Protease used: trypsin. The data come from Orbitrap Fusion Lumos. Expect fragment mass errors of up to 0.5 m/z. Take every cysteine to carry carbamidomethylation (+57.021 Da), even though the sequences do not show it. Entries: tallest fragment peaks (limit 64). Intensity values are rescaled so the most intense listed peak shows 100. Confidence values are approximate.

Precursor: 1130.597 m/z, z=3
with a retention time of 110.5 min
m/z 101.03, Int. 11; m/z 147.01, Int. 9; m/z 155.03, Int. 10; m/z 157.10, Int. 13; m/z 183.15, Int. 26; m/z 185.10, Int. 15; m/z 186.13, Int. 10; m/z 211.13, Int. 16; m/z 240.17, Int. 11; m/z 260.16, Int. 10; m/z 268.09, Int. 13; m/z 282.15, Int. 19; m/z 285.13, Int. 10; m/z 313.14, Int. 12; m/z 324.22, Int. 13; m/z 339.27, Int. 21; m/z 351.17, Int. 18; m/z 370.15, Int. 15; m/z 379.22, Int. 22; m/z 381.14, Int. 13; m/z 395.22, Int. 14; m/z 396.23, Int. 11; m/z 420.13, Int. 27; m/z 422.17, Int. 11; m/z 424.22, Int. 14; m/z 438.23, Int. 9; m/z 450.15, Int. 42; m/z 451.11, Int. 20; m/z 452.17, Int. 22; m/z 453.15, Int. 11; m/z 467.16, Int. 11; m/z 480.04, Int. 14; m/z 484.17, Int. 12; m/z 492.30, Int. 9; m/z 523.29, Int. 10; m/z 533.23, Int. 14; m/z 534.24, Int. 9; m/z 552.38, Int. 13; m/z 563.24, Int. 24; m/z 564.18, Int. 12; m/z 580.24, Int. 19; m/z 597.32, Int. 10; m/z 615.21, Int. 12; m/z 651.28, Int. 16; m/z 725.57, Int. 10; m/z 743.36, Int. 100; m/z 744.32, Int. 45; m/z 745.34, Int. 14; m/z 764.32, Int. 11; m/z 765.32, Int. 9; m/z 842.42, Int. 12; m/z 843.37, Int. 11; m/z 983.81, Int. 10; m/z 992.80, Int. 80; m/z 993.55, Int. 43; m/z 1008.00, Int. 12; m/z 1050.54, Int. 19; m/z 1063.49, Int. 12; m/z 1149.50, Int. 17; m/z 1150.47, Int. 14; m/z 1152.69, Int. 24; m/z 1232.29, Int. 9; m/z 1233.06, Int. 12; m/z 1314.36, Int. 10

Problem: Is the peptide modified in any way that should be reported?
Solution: None to report.

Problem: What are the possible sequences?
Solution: {"LAQGPIALYCGFDPTADSLHLGHLVPLLCLK": "99%"}

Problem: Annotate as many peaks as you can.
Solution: 147.01 y1 | 157.10 a2 | 185.10 b2 | 260.16 y2 | 285.13 a3 | 313.14 b3 | 370.15 b4 | 420.13 y3 | 450.15 b5-NH3 | 467.16 b5 | 533.23 y4 | 563.24 b6-NH3 | 564.18 b6-NH3+i | 580.24 b6 | 651.28 b7 | 743.36 y6 | 744.32 y6+i | 764.32 b8 | 842.42 y7 | 992.80 y18(2+) | 1050.54 y19(2+) | 1149.50 b22(2+) or y10 | 1232.29 y22(2+)

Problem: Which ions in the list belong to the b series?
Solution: b2, b3, b4, b5, b6, b7 and b8.

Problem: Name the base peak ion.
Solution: That peak, m/z 743.36, is y6: the last 6 residues (PLLCLK), charge 1+.

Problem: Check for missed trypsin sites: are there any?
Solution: Zero missed sites.